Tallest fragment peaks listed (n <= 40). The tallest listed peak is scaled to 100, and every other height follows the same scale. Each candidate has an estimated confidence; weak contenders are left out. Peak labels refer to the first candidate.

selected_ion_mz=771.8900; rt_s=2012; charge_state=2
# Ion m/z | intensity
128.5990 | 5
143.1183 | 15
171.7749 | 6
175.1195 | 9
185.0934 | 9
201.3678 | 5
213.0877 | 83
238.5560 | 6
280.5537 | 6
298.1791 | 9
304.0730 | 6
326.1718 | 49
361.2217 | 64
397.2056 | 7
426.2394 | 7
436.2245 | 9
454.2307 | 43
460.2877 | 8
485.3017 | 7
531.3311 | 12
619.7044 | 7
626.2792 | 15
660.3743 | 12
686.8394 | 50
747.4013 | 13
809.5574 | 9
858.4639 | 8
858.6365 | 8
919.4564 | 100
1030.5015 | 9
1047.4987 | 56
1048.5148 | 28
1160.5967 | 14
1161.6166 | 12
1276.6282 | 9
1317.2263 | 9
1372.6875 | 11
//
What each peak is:
* 175.1195 = y1
* 361.2217 = y3
* 460.2877 = y4
* 531.3311 = y5
* 660.3743 = y6
* 747.4013 = y7
* 919.4564 = y9
* 1047.4987 = y10
* 1160.5967 = y11
* 1372.6875 = y13
* 686.8394 = y13++
* 1030.5015 = y10-NH3
* 143.1183 = a2
* 185.0934 = PD-CO internal
* 213.0877 = PD internal
* 326.1718 = PDI internal
* 454.2307 = PDIQ internal
* 626.2792 = PDIQGD internal
Peptide call: AVPDIQGDSEAVSVR
Probability correct: 99%
Precursor mass error: -2.0 ppm; Intensity explained: 78%

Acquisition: Organism(s): Homo sapiens. Fragmentation = HCD.